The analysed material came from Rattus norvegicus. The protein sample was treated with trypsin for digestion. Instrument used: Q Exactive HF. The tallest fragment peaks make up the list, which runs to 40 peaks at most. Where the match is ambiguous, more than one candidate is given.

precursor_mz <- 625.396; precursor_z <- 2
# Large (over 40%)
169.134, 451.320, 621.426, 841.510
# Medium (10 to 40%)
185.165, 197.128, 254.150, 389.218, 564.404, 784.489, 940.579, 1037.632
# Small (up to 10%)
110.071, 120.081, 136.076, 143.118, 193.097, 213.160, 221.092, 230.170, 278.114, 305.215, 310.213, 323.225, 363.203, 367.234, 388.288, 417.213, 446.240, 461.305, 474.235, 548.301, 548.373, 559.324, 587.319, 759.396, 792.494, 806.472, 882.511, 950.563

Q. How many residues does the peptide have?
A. 9 residues in total.

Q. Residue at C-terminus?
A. Lysine [K].

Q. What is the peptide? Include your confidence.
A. LVPVGYGIK[TMTpro]
Confidence: 99%
Not ruled out: n/a

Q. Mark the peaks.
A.
- 841.510: y(5)
- 169.134: int. VP-CO
- 451.320: y(1)
- 621.426: y(3)
- 197.128: int. VP
- 254.150: int. PVG
- 784.489: y(4)
- 1037.632: y(7)
- 564.404: y(2)
- 185.165: a(2)
- 940.579: y(6)
- 136.076: imm(Y)
- 305.215: whole tag
- 213.160: b(2)
- 417.213: int. PVGY
- 474.235: int. PVGYG
- 193.097: int. GY-CO
- 278.114: int. GYG
- 587.319: int. PVGYGI
- 221.092: int. GY
- 310.213: b(3)

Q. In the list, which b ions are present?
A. b2 and b3.